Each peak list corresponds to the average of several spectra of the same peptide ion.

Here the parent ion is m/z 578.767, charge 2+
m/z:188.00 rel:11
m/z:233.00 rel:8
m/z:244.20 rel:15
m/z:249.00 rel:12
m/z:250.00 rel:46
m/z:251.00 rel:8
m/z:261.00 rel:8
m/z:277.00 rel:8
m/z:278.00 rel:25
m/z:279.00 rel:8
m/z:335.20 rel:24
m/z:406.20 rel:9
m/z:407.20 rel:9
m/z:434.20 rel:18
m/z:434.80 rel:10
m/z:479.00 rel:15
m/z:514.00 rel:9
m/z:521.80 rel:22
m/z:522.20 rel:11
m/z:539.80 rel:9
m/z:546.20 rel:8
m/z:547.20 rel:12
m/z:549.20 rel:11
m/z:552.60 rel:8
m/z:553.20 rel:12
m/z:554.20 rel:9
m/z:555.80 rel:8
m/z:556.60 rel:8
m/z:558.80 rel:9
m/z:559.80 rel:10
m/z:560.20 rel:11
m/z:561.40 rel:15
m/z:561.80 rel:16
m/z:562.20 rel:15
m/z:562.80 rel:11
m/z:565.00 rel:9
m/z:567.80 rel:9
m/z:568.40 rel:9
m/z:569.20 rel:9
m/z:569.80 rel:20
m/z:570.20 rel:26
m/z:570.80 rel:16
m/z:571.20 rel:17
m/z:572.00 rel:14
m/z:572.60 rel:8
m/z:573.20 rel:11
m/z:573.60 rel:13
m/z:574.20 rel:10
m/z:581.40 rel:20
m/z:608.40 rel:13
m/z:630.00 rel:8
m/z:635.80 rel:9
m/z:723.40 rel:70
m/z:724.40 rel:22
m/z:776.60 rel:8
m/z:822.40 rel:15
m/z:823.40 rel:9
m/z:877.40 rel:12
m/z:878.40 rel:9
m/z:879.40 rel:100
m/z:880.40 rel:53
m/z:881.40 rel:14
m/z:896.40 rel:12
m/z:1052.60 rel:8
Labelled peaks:
879.40: y8
723.40: y6
880.40: y8 13C
250.00: a2
278.00: b2
335.20: b3
724.40: y6 13C
521.80: y9++
569.80: p-H2O++
434.20: b4
822.40: y7
244.20: y2
608.40: y5
896.40: b8-NH3
549.20: b5
823.40: y7 13C
407.20: y3
406.20: a4
Call: NYGVDNSYPK
Est. probability: 0.99
Modifications: none
Elemental formula: C51H73N13O18
Calculated monoisotopic mass: 1155.5197 Da
Share of listed intensity explained: 49%

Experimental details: Origin (species): Danio rerio. Acquired with CID fragmentation. Low-resolution MS/MS; allow 0.5 m/z on fragment masses.